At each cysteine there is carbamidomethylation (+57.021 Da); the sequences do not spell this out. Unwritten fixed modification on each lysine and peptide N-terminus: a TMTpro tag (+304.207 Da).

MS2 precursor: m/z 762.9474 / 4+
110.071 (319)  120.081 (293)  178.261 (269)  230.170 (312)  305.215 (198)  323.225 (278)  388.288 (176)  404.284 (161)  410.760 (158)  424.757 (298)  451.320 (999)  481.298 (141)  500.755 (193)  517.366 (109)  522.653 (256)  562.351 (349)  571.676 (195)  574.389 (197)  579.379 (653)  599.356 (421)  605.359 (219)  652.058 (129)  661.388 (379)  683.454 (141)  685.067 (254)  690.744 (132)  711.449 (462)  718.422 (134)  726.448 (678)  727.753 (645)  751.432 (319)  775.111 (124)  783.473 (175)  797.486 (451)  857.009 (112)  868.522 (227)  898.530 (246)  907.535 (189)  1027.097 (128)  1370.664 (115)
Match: VLGHHLGKDFTPAAQAAFQK 0.99
Modifications: only the fixed ones | Molecular formula: C122[13C]21H225N31[15N]6O35 | Intensity explained: 79% | Backbone bonds with an ion: 16 of 19 | Measured neutral mass: 3047.760 Da | Stretches of unproven order: G7-D9, P12-A13
Marked peaks: 451.320 [y1], 579.379 [y2], 726.448 [y3], 797.486 [y4], 868.522 [y5], 404.284 [b1], 517.366 [b2], 574.389 [b3], 711.449 [b4], 424.757 [b5 2+], 481.298 [b6 2+], 783.473 [b9 2+], 522.653 [b9 3+], 857.009 [b10 2+], 571.676 [b10 3+], 907.535 [b11 2+], 605.359 [b11 3+], 661.388 [b13 3+], 1027.097 [b14 2+], 685.067 [b14 3+], 727.753 [b15 3+], 751.432 [b16 3+], 775.111 [b17 3+], 562.351 [y2-NH3], 898.530 [b11-H2O 2+], 683.454 [a4], 110.071 [H immonium], 120.081 [F immonium], 305.215 [intact tag]

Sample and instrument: Sampled organism(s): Mus musculus. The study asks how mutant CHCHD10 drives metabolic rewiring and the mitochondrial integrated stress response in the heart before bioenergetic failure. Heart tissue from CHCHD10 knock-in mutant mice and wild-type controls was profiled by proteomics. Proteins were proteolysed with trypsin. How were the spectra acquired? On Orbitrap Fusion Lumos, using HCD.